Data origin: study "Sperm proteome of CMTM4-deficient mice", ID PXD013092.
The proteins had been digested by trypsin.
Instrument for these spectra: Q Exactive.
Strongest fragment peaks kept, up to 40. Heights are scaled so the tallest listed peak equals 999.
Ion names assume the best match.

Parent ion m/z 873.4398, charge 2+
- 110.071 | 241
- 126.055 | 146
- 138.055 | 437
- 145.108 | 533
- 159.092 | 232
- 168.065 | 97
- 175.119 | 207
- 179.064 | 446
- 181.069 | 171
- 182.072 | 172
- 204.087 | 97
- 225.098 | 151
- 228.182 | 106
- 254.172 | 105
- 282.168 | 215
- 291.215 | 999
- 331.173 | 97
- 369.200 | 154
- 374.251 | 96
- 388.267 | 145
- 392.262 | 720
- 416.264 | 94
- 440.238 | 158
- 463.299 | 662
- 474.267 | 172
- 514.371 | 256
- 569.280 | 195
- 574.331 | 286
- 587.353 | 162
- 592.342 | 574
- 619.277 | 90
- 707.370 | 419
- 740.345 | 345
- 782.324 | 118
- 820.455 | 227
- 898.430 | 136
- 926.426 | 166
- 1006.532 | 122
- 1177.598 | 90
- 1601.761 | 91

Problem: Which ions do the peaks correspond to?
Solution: 291.215 -> y1 +K(itraq4), 392.262 -> y2 +T, 463.299 -> y3 +A, 592.342 -> y4 +E, 707.370 -> y5 +D, 820.455 -> y6 +I, 1006.532 -> y7 +W, 1177.598 -> y9 +GN, 282.168 -> b1 +(itraq4)-H, 369.200 -> b2 +S, 440.238 -> b3 +A, 569.280 -> b4 +E, 740.345 -> b6 +GN, 926.426 -> b7 +W, 374.251 -> y2-H2O, 574.331 -> y4-H2O, 254.172 -> a1, 898.430 -> a7, 110.071 -> Imm-H, 159.092 -> Imm-W, 145.108 -> whole tag

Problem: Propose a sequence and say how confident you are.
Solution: (itraq4)-HSAEGNWIDEATK(itraq4)
ID confidence: 99%

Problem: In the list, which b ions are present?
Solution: b1, b2, b3, b4, b6 and b7.